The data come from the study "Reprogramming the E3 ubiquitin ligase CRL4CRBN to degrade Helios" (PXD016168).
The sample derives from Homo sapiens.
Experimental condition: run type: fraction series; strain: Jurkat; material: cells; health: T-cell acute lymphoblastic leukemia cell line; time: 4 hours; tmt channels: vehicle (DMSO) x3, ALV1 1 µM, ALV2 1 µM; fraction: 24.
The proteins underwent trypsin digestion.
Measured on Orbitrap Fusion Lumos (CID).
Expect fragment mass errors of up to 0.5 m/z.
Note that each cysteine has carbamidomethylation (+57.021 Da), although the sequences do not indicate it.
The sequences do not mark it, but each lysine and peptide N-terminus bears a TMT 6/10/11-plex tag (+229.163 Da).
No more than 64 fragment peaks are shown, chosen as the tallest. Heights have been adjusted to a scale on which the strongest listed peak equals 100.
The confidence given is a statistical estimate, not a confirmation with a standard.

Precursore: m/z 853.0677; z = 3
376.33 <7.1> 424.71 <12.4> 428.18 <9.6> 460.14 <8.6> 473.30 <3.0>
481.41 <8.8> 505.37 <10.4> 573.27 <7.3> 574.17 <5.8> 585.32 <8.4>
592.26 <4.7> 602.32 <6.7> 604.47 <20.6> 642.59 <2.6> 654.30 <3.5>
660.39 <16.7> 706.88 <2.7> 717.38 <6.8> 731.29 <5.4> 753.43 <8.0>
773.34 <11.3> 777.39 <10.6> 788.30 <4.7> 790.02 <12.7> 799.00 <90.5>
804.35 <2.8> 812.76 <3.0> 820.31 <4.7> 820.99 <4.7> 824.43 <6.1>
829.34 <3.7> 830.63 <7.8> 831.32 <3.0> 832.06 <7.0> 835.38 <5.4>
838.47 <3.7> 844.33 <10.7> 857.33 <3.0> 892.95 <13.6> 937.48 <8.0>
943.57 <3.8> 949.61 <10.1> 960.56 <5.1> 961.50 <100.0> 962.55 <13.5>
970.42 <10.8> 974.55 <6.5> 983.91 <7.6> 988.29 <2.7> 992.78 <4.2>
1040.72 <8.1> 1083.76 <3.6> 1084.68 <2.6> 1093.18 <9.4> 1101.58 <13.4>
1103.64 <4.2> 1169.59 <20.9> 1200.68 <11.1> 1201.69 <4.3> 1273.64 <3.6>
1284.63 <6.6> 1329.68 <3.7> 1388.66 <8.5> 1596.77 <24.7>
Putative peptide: SCDGQALPSQDPEVALSLSCGH, almost certain
Explained intensity: 66%
Bonds covered: 13 of 21
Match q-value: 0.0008
Source protein: Ubiquitin carboxyl-terminal hydrolase 34 (USP34, Q70CQ2)
Protein positions: 3485-3506
Taxon: Homo sapiens
Labelled peaks: 424.71 = b6^2+, 460.14 = y4, 481.41 = b7^2+, 573.27 = y5, 585.32 = y11^2+, 592.26 = b3, 660.39 = y6, 706.88 = y13^2+, 773.34 = y7, 777.39 = b5, 790.02 = y15-H2O^2+, 799.00 = y15^2+, 831.32 = b6-NH3, 844.33 = y8, 857.33 = b14^2+, 892.95 = b15^2+, 949.61 = b16^2+, 961.50 = b7, 962.55 = b7 isotope, 974.55 = y19-H2O^2+, 1040.72 = b18-H2O^2+ or y20^2+, 1093.18 = b19^2+, 1169.59 = y11, 1273.64 = b10, 1284.63 = y12, 1388.66 = b11, 1596.77 = y15